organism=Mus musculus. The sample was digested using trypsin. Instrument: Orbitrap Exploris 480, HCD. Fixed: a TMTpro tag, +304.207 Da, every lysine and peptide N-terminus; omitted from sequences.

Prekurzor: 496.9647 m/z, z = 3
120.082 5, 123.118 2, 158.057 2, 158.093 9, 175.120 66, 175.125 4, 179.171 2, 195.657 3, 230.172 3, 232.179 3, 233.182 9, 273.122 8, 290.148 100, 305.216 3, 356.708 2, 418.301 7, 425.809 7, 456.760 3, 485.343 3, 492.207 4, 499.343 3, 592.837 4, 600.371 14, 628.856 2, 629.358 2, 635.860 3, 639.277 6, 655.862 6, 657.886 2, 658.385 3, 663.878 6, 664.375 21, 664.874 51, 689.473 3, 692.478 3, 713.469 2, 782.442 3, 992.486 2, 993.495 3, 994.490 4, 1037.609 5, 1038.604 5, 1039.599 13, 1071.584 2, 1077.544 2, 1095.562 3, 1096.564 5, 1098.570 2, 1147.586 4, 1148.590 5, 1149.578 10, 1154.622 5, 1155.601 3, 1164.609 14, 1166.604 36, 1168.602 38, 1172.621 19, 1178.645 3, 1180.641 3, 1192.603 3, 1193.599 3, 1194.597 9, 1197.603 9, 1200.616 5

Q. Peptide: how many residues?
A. Peptide length = 7 residues.

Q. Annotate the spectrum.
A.
175.120: y1 +R
290.148: y2 +D
492.207: y4 +SD
639.277: y5 +F
1071.584: y6 +K
418.301: b1 +I
425.809: b2 2+ +K
499.343: b3 2+ +F
600.371: b5 2+ +SD
657.886: b6 2+ +D
158.093: y1-NH3
273.122: y2-NH3
782.442: KFSD internal
120.082: immonium F
305.216: cleaved tag
658.385: b6 2+ 13C

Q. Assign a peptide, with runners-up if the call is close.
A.
  IKFSDDR [almost certain]